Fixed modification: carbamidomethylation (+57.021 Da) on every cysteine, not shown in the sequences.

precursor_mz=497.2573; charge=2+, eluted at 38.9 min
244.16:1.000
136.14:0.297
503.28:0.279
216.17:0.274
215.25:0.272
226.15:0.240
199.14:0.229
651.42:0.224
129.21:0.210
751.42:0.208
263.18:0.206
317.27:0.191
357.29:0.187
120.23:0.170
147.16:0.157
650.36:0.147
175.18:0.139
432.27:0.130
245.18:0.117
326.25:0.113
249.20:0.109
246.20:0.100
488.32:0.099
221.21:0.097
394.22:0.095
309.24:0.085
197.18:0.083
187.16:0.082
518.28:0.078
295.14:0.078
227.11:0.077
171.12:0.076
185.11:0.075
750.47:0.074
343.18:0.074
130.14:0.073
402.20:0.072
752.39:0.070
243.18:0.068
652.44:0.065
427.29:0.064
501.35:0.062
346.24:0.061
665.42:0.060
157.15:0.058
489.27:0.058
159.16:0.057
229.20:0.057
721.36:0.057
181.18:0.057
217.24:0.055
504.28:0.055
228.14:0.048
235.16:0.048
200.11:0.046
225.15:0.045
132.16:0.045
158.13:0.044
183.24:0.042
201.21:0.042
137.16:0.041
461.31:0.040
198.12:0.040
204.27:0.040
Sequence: NEVYMLPK
Confidence: confident
Mods: none; Elemental formula: C45H72N10O13S; Calculated monoisotopic mass: 992.5001 Da; Precursor error: -0.1 ppm; Intensity explained: 37%; Bond coverage: 3 of 7; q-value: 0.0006; Residues whose order the peaks leave open: N1-V3, Y4-M5, L6-P7
Peak identities: 129.21 y1-18 | 136.14 immonium Y | 147.16 y1 | 216.17 a2 | 226.15 b2-18 or y2-18 | 244.16 y2 or b2 | 326.25 b3-17 or y5^2 | 343.18 b3 | 357.29 y3 | 651.42 y5 | 652.44 y5 13C

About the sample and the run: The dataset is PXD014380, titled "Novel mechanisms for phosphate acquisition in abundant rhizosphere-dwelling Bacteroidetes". Material from Flavobacterium sp. 316 was analysed. Sample details: strain: DSM2064 (UW101); treatment: phosphate deplete; dose: 50 µM KH2PO4; medium: Minimal A medium with glucose. Enzyme: trypsin. Measurements were performed with Orbitrap Fusion ETD as the instrument. Fragment tolerance: 0.5 m/z.